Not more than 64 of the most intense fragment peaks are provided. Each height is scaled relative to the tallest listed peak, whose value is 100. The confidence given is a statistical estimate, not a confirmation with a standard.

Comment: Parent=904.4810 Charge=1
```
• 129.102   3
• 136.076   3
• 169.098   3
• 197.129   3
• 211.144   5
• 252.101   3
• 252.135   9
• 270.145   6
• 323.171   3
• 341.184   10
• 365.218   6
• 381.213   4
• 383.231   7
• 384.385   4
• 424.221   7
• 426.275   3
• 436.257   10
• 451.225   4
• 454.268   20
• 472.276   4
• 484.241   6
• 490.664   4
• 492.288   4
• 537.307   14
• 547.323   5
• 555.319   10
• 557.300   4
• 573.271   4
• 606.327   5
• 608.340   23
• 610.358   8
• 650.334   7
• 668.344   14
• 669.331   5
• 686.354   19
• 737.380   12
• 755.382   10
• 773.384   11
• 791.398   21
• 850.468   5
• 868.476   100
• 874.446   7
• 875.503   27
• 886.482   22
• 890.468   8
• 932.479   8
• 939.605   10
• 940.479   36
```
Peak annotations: y_4 at 451.225 | y_8 at 791.398 | b_2 +LP at 211.144 | b_4 +AT at 383.231 | b_5 +A at 454.268 | b_6 +T at 555.319 | b_7 +M at 686.354 | b_8 +S at 773.384 | b_4-H2O at 365.218 | b_5-H2O at 436.257 | b_6-H2O at 537.307 | b_7-H2O at 668.344 | b_8-H2O at 755.382 | a_5 at 426.275 | parent-H2O at 886.482 | internal PAT-H2O at 252.135 | internal PAT at 270.145 | internal PATA at 341.184 | internal PATATM at 573.271
First choice: LPATATMSL
Est. probability: 0.99
Elemental formula: C39H69N9O13S; Calculated mass: 903.4736 Da; Bonds covered: 7 of 8; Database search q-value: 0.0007; Observed mass: 903.474 Da; Order taken from the database: A3-T4

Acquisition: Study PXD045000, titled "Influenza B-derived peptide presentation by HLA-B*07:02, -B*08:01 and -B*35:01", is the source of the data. This sample is of Homo sapiens origin. No enzymatic digestion preceded the measurement of these peptides. Data acquired on Q Exactive.